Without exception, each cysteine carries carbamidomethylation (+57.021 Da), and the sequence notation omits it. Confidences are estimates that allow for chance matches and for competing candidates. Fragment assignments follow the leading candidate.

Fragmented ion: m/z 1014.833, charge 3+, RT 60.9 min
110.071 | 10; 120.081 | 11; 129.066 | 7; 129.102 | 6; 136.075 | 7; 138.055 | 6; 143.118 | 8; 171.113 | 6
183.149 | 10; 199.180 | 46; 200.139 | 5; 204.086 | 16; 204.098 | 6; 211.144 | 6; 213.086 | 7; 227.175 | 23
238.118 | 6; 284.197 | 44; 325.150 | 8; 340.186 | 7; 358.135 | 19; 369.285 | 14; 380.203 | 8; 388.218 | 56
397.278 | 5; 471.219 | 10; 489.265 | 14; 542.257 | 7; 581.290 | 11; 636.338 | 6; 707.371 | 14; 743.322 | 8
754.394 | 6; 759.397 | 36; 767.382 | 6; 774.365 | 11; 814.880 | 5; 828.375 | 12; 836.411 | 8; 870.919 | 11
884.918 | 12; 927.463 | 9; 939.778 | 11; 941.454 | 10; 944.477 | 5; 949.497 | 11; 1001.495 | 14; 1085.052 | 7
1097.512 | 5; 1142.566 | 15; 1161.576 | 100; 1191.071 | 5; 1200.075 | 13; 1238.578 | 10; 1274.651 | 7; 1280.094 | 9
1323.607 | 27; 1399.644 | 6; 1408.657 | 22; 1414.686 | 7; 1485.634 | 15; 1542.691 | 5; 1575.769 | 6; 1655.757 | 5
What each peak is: 388.218 y4, 489.265 y5 +T, 636.338 y6 +F, 707.371 y7 +A, 836.411 y8 +E, 949.497 y9 +I, 1161.576 y11 +PD, 581.290 y11(2+), 1274.651 y12 +I, 1575.769 y14 +DW, 1085.052 y19(2+), 1142.566 y20(2+) +D, 1200.075 y21(2+) +D, 1280.094 y22(2+) +C, 1323.607 y23(2+) +S, 1408.657 y25(2+) +GL, 227.175 b2 +LL, 284.197 b3 +G, 397.278 b4 +L, 884.918 b15(2+), 941.454 b16(2+) +I, 129.102 y1-H2O, 1191.071 y21-H2O(2+), 1399.644 y25-H2O(2+), 199.180 a2, 369.285 a4, 143.118 int LG-CO, 171.113 int LG, 183.149 int IP-CO, 211.144 int IP, 213.086 int PD, 110.071 immonium H, 120.081 immonium F
Best match: LLGLSCDDIQSHKDWIPDIEAFTPGSK (near certain)
Formula: C135H208N34O44S
Calculated monoisotopic mass: 3041.4804 Da
Precursor neutral mass: 3041.477 Da

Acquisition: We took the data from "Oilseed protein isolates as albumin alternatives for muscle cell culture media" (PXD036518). The protease used was trypsin. MS/MS on Orbitrap Exploris 480, fragmentation by HCD.